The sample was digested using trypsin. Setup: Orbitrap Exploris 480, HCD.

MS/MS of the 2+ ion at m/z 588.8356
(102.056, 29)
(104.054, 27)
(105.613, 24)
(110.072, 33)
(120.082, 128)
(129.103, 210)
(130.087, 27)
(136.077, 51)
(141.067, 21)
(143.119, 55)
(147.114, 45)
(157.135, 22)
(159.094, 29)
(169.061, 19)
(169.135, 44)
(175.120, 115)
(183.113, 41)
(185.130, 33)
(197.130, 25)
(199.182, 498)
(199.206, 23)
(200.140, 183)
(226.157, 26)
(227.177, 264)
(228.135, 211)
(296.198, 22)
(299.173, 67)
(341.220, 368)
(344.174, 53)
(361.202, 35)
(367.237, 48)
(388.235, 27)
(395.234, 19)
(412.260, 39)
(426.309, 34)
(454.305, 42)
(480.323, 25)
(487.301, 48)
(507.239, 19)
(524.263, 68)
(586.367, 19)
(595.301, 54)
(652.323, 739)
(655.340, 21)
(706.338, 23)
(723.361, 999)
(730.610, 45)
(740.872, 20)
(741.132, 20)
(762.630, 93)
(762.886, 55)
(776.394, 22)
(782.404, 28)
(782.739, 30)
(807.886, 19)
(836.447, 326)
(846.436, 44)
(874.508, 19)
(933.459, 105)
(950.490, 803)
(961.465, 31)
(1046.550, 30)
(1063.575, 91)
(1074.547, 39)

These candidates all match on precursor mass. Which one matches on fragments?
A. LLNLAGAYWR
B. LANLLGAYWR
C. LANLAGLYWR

Candidate A, LLNLAGAYWR.

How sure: 99%
Annotated peaks:
mz,ion
136.08,imm Y
157.14,int(LA-CO)
159.09,imm W
175.12,y1
185.13,int(LA)
199.18,a2
200.14,int(LN-CO)
227.18,b2
228.14,int(LN)
299.17,int(NLA)
341.22,b3
344.17,y2-NH3
361.20,y2
412.26,int(LNLA)
426.31,a4
454.31,b4
507.24,y3-NH3
524.26,y3
595.30,y4
652.32,y5
706.34,y6-NH3
723.36,y6
836.45,y7
933.46,y8-NH3
950.49,y8
1046.55,y9-NH3
1063.58,y9